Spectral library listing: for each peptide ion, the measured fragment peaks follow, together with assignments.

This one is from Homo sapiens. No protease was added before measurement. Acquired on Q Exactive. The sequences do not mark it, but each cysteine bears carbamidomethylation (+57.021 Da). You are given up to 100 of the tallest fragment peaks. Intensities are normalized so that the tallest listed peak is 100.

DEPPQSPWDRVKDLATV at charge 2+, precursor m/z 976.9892
1708.902 / 100 = y15
1490.773 / 33
1591.823 / 26
1934.952 / 11
1611.839 / 11 = y14
1419.732 / 9
1306.652 / 9
1837.934 / 9 = y16
1691.887 / 8 = y15-NH3
1299.704 / 8 = y11
1819.927 / 7 = y16-H2O
1734.839 / 6 = b15
1550.723 / 6 = b13
245.076 / 5 = b2
1191.610 / 5
845.955 / 5 = y15-H2O++
323.171 / 5 = internal PPQ
410.203 / 5 = internal PPQS
1663.813 / 5 = b14
1573.806 / 4
178.053 / 4
1835.884 / 4 = b16
901.555 / 3 = y8
1386.738 / 3 = y12
914.309 / 3
1853.912 / 3
1436.690 / 2
1288.644 / 2
1462.776 / 2
808.354 / 2
1081.577 / 2
1609.839 / 2
217.081 / 2 = a2
1494.766 / 2
1672.869 / 2
1393.722 / 2
219.134 / 2 = y2
1182.621 / 2
1307.612 / 2 = b11
342.129 / 2 = b3
226.119 / 2 = internal PQ
129.102 / 2
204.087 / 1
210.026 / 1
126.055 / 1
313.150 / 1 = internal PQS
138.055 / 1
959.469 / 1
201.123 / 1 = y2-H2O
601.271 / 1
697.364 / 1
392.194 / 1
401.203 / 1 = internal DLAT
1435.706 / 1 = b12
1169.602 / 1
601.229 / 1
101.070 / 1 = Q immonium
1053.544 / 1
186.076 / 1
774.409 / 1
972.511 / 1
Estimated probability: 99%

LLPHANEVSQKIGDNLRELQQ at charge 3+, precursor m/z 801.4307
2176.113 / 100 = y19
2401.290 / 26
1072.540 / 16 = y9
2079.063 / 15 = y18
2030.037 / 15
2158.084 / 13
178.053 / 12
1942.006 / 10 = y17
235.119 / 8 = internal PH
2089.042 / 7
199.181 / 6 = a2
129.103 / 6
1313.717 / 5 = y11
210.026 / 5
1870.966 / 5 = y16
1185.625 / 5 = y10
1104.580 / 4
147.077 / 4 = y1
1901.971 / 3
2289.209 / 3 = y20
900.492 / 3 = y7
227.176 / 3 = b2
1924.957 / 2
863.397 / 2
648.310 / 2 = internal PHANEV
991.495 / 2
2384.259 / 2
2256.196 / 2 = b20
972.500 / 2
201.123 / 2
173.129 / 2
260.041 / 2
2062.026 / 2 = y18-NH3
726.042 / 2 = y19+++
1528.790 / 2
1086.568 / 2
1795.923 / 2
549.245 / 2 = internal PHANE
110.072 / 1 = H immonium
874.472 / 1 = b8
240.134 / 1
2141.093 / 1
1330.750 / 1 = b12
166.062 / 1
735.345 / 1
207.124 / 1 = internal PH-CO
1853.943 / 1 = y16-NH3
101.070 / 1 = Q immonium
258.108 / 1 = y2-NH3
1276.612 / 1
130.050 / 1 = y1-NH3
257.125 / 1 = y2-H2O
1627.869 / 1 = y14
243.134 / 1 = internal EL
677.351 / 1
897.474 / 1
160.042 / 1
Estimated probability: 99%

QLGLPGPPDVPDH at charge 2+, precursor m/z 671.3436
930.430 / 100 = y9
776.358 / 39 = y7
299.171 / 27 = b3
242.150 / 21 = b2
368.156 / 19 = y3
1323.667 / 17
563.283 / 16 = internal PGPPDV
214.155 / 12 = a2
418.208 / 11
1100.536 / 11 = y11
394.245 / 10 = b4-H2O
311.145 / 10
178.053 / 9
412.255 / 9 = b4
467.225 / 8 = y4
464.213 / 8 = internal PGPPD
833.377 / 8 = y8
384.260 / 7 = a4
446.203 / 7
775.363 / 7
129.102 / 7
366.249 / 6
197.129 / 6 = internal VP
857.451 / 6 = b9-H2O
847.395 / 6
110.072 / 6 = H immonium
621.285 / 6 = internal PPDVPD
281.161 / 5 = b3-H2O
367.233 / 5
1011.594 / 5
166.053 / 5
225.123 / 4 = b2-NH3
155.081 / 4 = internal PG
956.515 / 4 = b10-H2O
102.055 / 4
210.026 / 4
912.412 / 4 = y9-H2O
679.296 / 4
282.143 / 4 = b3-NH3
223.108 / 3
101.069 / 3
224.139 / 3 = b2-H2O
545.269 / 3
1168.596 / 3 = b12-H2O
277.086 / 3
350.145 / 3 = y3-H2O
1043.507 / 3 = y10
196.144 / 3
150.058 / 3
793.364 / 3
395.235 / 3
409.207 / 3 = internal PPDV
213.087 / 2 = internal PD
143.118 / 2
261.091 / 2
733.395 / 2
310.140 / 2 = internal PPD
535.286 / 2
1340.197 / 2
517.282 / 2
983.596 / 2
183.149 / 2
254.149 / 2
120.081 / 2
639.299 / 2
271.103 / 2 = y2
187.071 / 2
1317.707 / 2
913.435 / 1
501.236 / 1
922.980 / 1
129.066 / 1
160.042 / 1
1001.463 / 1
132.102 / 1
898.507 / 1
989.505 / 1
721.044 / 1
201.123 / 1
904.433 / 1
660.348 / 1
252.134 / 1 = internal PGP
758.342 / 1 = y7-H2O
860.457 / 1
747.373 / 1
173.092 / 1
687.362 / 1
867.114 / 1
680.311 / 1
909.790 / 1
381.213 / 1
136.076 / 1
724.400 / 1
439.194 / 1
651.366 / 1
Estimated probability: 99%

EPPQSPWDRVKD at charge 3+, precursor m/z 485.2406
1227.615 / 100 = y10
1002.502 / 48 = y8
915.470 / 47 = y7
181.098 / 38
209.092 / 35 = b2-H2O
1192.576 / 29 = b10
226.119 / 22 = internal PQ
1113.538 / 18 = y9-NH3
782.432 / 14 = internal PWDRVK
1210.588 / 13 = y10-NH3
1676.884 / 11
869.463 / 11
313.151 / 11 = internal PQS
115.087 / 11
1094.575 / 11
818.417 / 10 = y6
129.103 / 10
1324.670 / 8 = y11
984.485 / 8 = y8-H2O
1130.561 / 7 = y9
395.240 / 7
1209.605 / 7 = y10-H2O
632.337 / 6 = y5
199.108 / 6 = a2
517.311 / 6 = y4
556.784 / 5 = y9-H2O++
134.045 / 5 = y1
1565.844 / 4
197.129 / 4
1436.805 / 4
102.056 / 4 = a1
1077.554 / 4
685.381 / 4
966.483 / 3
110.072 / 3
201.136 / 3
262.140 / 3 = y2
1112.590 / 3
157.098 / 3 = internal SP-CO
1693.912 / 2
530.271 / 2
499.304 / 2 = y4-H2O
159.092 / 2 = W immonium
216.099 / 2 = internal QS
173.092 / 2
185.093 / 2 = internal SP
1530.771 / 2
1659.866 / 2
979.508 / 2
852.401 / 2
245.077 / 2
409.712 / 2 = y6++
403.873 / 2
1868.945 / 2
296.123 / 2
198.088 / 1 = internal QS-H2O
323.173 / 1 = internal PPQ
384.272 / 1 = internal RVK
285.157 / 1
1273.658 / 1
215.140 / 1
938.491 / 1
587.786 / 1 = b10-H2O++
434.208 / 1 = b4-H2O
741.366 / 1
295.140 / 1 = internal PQS-H2O
1401.721 / 1
225.124 / 1
646.345 / 1
227.102 / 1 = b2
257.125 / 1
130.087 / 1
259.158 / 1 = y4++
Estimated probability: 99%